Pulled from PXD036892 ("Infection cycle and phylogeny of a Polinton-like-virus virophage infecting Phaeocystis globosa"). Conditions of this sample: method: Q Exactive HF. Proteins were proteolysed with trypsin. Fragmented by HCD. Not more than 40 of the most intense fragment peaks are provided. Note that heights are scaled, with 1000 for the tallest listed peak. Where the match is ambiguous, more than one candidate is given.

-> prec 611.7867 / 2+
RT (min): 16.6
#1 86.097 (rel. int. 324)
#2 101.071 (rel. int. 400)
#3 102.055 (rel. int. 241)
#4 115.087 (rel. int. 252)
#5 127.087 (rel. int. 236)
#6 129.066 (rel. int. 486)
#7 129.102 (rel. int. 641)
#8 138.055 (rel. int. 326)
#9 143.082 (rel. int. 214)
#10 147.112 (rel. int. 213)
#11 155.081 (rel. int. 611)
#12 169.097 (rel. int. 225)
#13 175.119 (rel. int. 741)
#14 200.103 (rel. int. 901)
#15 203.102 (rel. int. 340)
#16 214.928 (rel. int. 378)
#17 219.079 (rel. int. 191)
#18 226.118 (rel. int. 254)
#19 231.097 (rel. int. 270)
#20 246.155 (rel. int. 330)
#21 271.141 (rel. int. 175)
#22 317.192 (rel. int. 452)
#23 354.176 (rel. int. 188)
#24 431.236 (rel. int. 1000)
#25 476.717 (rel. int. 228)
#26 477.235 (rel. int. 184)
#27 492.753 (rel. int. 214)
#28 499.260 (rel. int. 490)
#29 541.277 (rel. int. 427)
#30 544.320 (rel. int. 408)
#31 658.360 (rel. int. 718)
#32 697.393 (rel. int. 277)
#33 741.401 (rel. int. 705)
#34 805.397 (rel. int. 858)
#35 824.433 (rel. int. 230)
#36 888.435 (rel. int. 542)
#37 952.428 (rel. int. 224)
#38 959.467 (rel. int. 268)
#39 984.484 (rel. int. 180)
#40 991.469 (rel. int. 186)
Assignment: GAAAM(+15.99)M(+15.99)NINAAR 99%
Calculated monoisotopic mass: 1221.5594 Da | Precursor mass error: -0.5 ppm | Precursor neutral mass: 1221.559 Da
Ion assignments: imm. L/I at 86.097 | a2 at 101.071 | int. AA-CO at 115.087 | b2 at 129.066 | int. AA at 143.082 | y1 at 175.119 | b3 at 200.103 | int. AM(+15.99) at 219.079 | y2 at 246.155 | b4 at 271.141 | y3 at 317.192 | b5-CH4SO at 354.176 | y4 at 431.236 | y8++ at 476.717 | y5 at 544.320 | y6 at 658.360 | y7-CH4SO at 741.401 | y7 at 805.397 | y8-CH4SO at 888.435 | y8 at 952.428 | y9-CH4SO at 959.467